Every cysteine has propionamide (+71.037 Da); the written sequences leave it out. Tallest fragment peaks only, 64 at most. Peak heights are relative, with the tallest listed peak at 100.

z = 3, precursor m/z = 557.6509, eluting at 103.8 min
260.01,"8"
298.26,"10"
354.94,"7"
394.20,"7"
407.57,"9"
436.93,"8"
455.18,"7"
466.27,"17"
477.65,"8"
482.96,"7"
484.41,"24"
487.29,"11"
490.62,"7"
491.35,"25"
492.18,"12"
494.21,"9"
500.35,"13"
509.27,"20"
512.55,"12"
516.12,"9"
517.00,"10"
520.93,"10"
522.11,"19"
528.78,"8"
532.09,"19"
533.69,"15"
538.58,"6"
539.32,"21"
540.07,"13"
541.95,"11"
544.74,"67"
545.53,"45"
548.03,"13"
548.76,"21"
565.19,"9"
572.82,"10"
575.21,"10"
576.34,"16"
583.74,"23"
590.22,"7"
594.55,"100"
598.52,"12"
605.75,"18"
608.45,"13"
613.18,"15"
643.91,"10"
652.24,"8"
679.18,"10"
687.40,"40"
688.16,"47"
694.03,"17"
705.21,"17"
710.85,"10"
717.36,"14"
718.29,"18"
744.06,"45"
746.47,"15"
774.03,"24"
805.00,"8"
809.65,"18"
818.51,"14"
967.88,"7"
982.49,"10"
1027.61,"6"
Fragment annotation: 298.26 [b(3)]; 466.27 [b(4)-H2O]; 484.41 [b(4)]; 487.29 [y(4)]; 528.78 [y(15)³⁺]; 544.74 [y(11)²⁺]; 594.55 [y(12)²⁺]; 687.40 [y(13)²⁺]; 744.06 [y(14)²⁺]; 818.51 [y(7)]
Leading candidate: SPLWVGGGVIFAPKSR
Confidence: very high, 99%
Mods: none
Theoretical neutral mass: 1669.9304 Da
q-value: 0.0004
From protein: Large ribosomal subunit protein uL4 (rplD, A0A4P9C855)
Protein positions: 80-95
Species: Eubacterium maltosivorans
Precursor neutral mass: 1669.931 Da

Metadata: Sample organism: Eubacterium maltosivorans. The digesting enzyme was trypsin. How were the spectra acquired? On LTQ Orbitrap, using CID. Expect fragment mass errors of up to 0.5 m/z.